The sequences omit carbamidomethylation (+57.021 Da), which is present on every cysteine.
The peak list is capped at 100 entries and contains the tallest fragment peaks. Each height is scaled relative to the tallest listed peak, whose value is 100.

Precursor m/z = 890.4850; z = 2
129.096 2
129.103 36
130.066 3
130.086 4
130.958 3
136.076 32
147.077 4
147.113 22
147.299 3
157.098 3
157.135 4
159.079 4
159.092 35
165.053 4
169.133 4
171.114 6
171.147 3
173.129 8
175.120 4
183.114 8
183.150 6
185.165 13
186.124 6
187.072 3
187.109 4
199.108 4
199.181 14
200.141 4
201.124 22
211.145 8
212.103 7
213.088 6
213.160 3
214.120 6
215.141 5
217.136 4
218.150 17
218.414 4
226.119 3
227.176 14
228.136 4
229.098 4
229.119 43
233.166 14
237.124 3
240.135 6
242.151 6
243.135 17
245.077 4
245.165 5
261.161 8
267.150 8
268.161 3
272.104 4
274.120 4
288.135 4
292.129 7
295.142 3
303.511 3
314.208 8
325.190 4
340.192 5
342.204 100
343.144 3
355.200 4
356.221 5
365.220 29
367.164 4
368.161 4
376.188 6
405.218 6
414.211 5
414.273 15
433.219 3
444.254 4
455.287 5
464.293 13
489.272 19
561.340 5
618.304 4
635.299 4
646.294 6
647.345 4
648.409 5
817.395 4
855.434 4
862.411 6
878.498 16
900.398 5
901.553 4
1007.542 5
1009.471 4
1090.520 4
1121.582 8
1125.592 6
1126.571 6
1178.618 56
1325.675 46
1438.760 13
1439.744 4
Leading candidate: IDILFGNETEALVFAK
Assignment confidence: 99%
Chemical formula: C83H130N18O25; Precursor error: +5.6 ppm; Matched intensity: 56%; Backbone bonds with an ion: 12 of 15; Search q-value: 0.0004; Source protein: Adenosine kinase (NEMVEDRAFT_v1g163941, A7RXR7); Protein positions: 224-239; Measured neutral mass: 1778.955 Da
Explained peaks:
- 147.113: y1
- 218.150: y2
- 365.220: y3
- 464.293: y4
- 648.409: y6
- 878.498: y8
- 1007.542: y9
- 1121.582: y10
- 1178.618: y11
- 1325.675: y12
- 1438.760: y13
- 229.119: b2
- 342.204: b3
- 455.287: b4
- 129.103: y1-H2O
- 130.086: y1-NH3
- 200.141: y2-H2O
- 201.124: a2
- 314.208: a3
- 185.165: int(LV-CO)
- 199.181: int(IL-CO)
- 213.160: int(LV)
- 227.176: int(IL)
- 233.166: int(LF-CO)
- 261.161: int(LF)
- 489.272: int(DILF)

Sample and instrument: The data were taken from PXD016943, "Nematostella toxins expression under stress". Source species: Nematostella vectensis. The sample: material: whole polyps (3 females pooled); strain: North Carolina population; treatment: control (20 °C, normal conditions). Digestion enzyme: trypsin. Acquired on Q Exactive with HCD.